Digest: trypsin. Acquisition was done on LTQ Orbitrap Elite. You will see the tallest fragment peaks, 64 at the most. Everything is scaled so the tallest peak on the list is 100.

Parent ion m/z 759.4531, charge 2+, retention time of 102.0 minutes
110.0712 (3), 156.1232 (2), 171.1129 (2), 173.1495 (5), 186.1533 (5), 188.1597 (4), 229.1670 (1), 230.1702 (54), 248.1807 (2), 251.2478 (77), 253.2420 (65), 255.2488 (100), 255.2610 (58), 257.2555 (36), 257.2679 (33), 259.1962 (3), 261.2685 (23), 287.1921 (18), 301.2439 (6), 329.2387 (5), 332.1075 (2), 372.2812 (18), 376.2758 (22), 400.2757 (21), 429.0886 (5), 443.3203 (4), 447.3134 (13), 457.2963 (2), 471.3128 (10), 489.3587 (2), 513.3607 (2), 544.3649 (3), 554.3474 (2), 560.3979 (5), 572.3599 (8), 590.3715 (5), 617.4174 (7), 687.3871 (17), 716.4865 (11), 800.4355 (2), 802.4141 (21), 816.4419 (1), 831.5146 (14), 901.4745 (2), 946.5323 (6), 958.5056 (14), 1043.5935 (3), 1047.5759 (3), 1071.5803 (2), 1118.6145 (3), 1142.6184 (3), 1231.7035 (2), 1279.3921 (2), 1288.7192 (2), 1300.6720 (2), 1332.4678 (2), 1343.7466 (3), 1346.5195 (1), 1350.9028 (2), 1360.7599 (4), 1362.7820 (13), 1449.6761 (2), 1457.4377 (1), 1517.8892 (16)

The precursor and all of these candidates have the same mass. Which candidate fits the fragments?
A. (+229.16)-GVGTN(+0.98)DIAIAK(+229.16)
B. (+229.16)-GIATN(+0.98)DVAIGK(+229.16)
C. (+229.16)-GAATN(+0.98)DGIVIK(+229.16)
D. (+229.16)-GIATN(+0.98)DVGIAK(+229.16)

It's D: (+229.16)-GIATN(+0.98)DVGIAK(+229.16). b and y ions matched in the spectrum: 8 for A, 16 for B, 5 for C and 20 for D.

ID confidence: 0.99
Fragment annotation: 376.2758 -> y1, 447.3134 -> y2, 560.3979 -> y3, 617.4174 -> y4, 716.4865 -> y5, 831.5146 -> y6, 946.5323 -> y7, 1047.5759 -> y8, 1118.6145 -> y9, 1231.7035 -> y10, 287.1921 -> b1, 400.2757 -> b2, 471.3128 -> b3, 572.3599 -> b4, 687.3871 -> b5, 802.4141 -> b6, 901.4745 -> b7, 958.5056 -> b8, 1071.5803 -> b9, 1142.6184 -> b10, 554.3474 -> b4-H2O, 259.1962 -> a1, 372.2812 -> a2, 443.3203 -> a3, 544.3649 -> a4, 1043.5935 -> a9, 1517.8892 -> prec, 332.1075 -> int TN(+0.98)D, 230.1702 -> cleaved tag